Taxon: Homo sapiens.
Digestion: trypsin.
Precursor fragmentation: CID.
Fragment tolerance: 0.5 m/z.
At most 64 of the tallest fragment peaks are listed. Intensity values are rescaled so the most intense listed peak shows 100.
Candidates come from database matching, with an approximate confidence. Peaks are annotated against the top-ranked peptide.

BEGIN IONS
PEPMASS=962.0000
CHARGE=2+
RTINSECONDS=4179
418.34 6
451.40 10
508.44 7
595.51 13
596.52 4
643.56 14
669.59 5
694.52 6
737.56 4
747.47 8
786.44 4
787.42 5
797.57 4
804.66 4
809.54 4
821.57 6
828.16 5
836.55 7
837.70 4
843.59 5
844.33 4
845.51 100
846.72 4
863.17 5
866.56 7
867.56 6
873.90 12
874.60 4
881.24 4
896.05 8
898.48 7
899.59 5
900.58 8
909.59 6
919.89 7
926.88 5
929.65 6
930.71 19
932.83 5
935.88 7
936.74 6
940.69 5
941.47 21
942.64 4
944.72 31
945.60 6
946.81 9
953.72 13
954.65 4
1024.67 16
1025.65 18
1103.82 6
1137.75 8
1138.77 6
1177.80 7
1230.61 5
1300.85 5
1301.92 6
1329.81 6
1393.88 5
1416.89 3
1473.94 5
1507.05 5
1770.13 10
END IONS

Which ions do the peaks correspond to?
ion	m/z
y1	451.40
y2	508.44
y3	595.51
y4	694.52
y5	809.54
y6	866.56
y8	1024.67
y9	1137.75
y10	1300.85
b7	786.44
y3 iso1	596.52
y9 iso1	1138.77

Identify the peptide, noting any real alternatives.
YAPSGFYIASGDVSGK[TMTpro] (prob. 99%)

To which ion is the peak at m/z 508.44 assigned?
The m/z 508.44 peak is y2, meaning the last 2 residues (GK), charge 1+.

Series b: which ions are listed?
b7.

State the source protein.
WD repeat-containing protein 1 (WDR1, O75083), residues 66 to 81.

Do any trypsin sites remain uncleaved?
It has none.